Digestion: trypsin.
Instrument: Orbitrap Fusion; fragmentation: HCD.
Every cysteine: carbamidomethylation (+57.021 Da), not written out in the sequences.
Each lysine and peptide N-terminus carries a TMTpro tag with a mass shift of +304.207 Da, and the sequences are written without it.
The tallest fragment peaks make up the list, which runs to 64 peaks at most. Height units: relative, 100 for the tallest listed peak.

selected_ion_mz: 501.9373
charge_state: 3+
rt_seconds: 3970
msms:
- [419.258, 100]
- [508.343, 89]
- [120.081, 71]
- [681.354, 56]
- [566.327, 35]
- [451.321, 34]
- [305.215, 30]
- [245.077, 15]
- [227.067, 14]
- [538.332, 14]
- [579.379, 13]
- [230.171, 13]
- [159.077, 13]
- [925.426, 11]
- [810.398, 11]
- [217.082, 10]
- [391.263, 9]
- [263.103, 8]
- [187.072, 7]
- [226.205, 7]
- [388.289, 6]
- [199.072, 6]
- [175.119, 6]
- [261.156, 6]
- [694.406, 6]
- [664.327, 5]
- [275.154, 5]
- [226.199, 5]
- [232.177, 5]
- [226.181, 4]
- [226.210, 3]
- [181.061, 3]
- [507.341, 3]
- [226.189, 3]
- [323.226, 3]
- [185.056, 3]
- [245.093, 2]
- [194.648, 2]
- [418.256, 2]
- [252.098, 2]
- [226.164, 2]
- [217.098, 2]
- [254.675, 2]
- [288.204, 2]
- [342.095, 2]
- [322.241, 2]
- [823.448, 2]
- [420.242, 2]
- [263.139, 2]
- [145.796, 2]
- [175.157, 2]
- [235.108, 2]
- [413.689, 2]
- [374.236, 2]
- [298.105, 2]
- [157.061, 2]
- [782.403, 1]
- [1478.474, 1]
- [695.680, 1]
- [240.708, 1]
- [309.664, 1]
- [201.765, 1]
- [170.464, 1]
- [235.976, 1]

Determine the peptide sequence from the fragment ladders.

Precursor record: m/z 501.9373 | charge 3+ | neutral mass 1502.790 Da.

The y series is read from the C-terminus and starts from water plus a proton (19.018):
y1 451.321: +432.303 = K(+304.21)
y2 508.343: +57.022 = G
y3 579.379: +71.036 = A
y4 694.406: +115.027 = D
y5 823.448: +129.042 = E
MH+ minus the last y ion: 680.35 = a gap, left open

b series, read from the N-terminus, starting from a proton (1.007):
b1 419.258: +418.251 = N with the terminal +304.21
b2 566.327: +147.069 = F
b3 681.354: +115.027 = D
b4 810.398: +129.044 = E
b5 925.426: +115.028 = D
Gap from the last b ion to MH+ - H2O: 560.36 = a gap that may be K(+304.21) + Q (this step gives no order)

Match: NFDEDAGK, calculated mass 1502.786 Da.

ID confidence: very high
Peak identities:
| m/z | ion |
|---|---|
| 419.258 | b1 |
| 508.343 | y2 |
| 120.081 | imm F |
| 681.354 | b3 |
| 566.327 | b2 |
| 451.321 | y1 |
| 305.215 | cleaved tag |
| 245.077 | DE internal |
| 227.067 | DE-H2O internal |
| 538.332 | a2 |
| 579.379 | y3 |
| 159.077 | DA-CO internal |
| 925.426 | b5 |
| 810.398 | b4 |
| 217.082 | DE-CO internal |
| 391.263 | a1 |
| 263.103 | FD internal |
| 187.072 | DA internal |
| 694.406 | y4 |
| 664.327 | b3-NH3 |
| 275.154 | y5+++ |
| 226.164 | y1++ |
| 254.675 | y2++ |
| 823.448 | y5 |
| 235.108 | FD-CO internal |
| 782.403 | a4 |